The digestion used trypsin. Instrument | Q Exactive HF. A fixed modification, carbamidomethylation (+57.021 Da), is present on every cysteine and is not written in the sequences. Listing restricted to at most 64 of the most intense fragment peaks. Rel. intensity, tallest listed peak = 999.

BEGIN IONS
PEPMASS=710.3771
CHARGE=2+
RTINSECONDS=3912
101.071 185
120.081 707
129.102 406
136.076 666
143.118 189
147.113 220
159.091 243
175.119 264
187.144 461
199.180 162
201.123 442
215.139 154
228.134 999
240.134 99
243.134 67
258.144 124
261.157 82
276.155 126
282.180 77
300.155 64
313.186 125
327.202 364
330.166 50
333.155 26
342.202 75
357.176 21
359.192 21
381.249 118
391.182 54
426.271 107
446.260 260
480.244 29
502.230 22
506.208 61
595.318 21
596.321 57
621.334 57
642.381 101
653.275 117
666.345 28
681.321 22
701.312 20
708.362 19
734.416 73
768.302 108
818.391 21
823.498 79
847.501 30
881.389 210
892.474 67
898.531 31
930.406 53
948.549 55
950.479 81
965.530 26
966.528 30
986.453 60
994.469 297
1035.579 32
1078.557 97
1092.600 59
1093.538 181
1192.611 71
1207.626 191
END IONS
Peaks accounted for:
mz,ion
120.08,immonium F
129.10,y1-18
147.11,y1
228.13,b2
258.14,y2-18
276.16,y2
313.19,int NVV
327.20,b3
342.20,int ILD
391.18,y3
426.27,b4
506.21,y4
653.28,y5
768.30,y6
881.39,y7
994.47,y8
1093.54,y9
1192.61,y10
ID: INVVILDFDDEK [90%]
Mods: none
Elemental formula: C64H102N14O22
Monoisotopic mass: 1418.7293 Da
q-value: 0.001